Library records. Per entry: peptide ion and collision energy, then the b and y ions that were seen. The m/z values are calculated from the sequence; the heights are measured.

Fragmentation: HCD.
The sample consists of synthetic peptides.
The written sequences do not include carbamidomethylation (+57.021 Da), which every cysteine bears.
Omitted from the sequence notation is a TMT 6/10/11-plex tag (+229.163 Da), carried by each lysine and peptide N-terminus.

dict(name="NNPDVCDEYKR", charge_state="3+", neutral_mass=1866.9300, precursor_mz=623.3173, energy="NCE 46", mz_values=[175.12,266.69,344.21,348.22,412.75,458.26,470.26,532.38,550.27,555.31,599.81,657.32,670.34,695.44,705.85,762.87,769.40,824.48,929.43,939.51,1044.46,1099.54,1173.50,1198.61,1313.64,1336.57,1410.69], intensity_values=[660,20,620,110,360,1000,40,40,50,80,220,30,940,60,100,20,120,130,20,50,170,100,30,80,50,20,50], label=["y1","y2(2+)","b1","y3(2+)","y4(2+)","b2","y5(2+)","y2","y6(2+)","b3","y7(2+)","y8(2+)","b4","y3","y9(2+)","y10(2+)","b5","y4","b6","y5","b7","y6","b8","y7","y8","b9","y9"])

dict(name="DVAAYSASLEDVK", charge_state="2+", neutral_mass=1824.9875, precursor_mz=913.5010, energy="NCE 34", mz_values=[345.20,376.28,444.27,475.34,515.30,586.34,590.37,719.41,749.40,832.50,836.44,907.47,919.53,990.57,994.50,1077.60,1107.59,1236.63,1240.66,1311.70,1351.66,1382.74,1450.73,1481.80], intensity_values=[520,540,490,1000,510,600,260,200,330,150,250,170,240,150,150,340,50,120,260,190,420,170,90,90], label=["b1","y1","b2","y2","b3","b4","y3","y4","b5","y5","b6","b7","y6","y7","b8","y8","b9","b10","y9","y10","b11","y11","b12","y12"])

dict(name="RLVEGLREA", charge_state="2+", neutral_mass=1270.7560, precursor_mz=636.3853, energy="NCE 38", mz_values=[219.10,364.24,375.20,386.27,392.75,449.29,488.28,499.36,527.34,545.30,591.86,598.42,674.35,727.47,773.42,784.49,886.50,897.57], intensity_values=[30,200,90,570,100,110,30,90,830,1000,460,90,160,530,190,80,700,180], label=["y2","b4(2+)","y3","b1","b5(2+)","b6(2+)","y4","b2","b7(2+)","y5","b8(2+)","b3","y6","b4","y7","b5","y8","b6"])

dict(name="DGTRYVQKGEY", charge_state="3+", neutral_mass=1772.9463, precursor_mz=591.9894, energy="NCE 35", mz_values=[330.19,345.20,715.39,725.40,853.46], intensity_values=[500,250,1000,250,250], label=["b4(2+)","b1","y10(2+)","y4","y5"])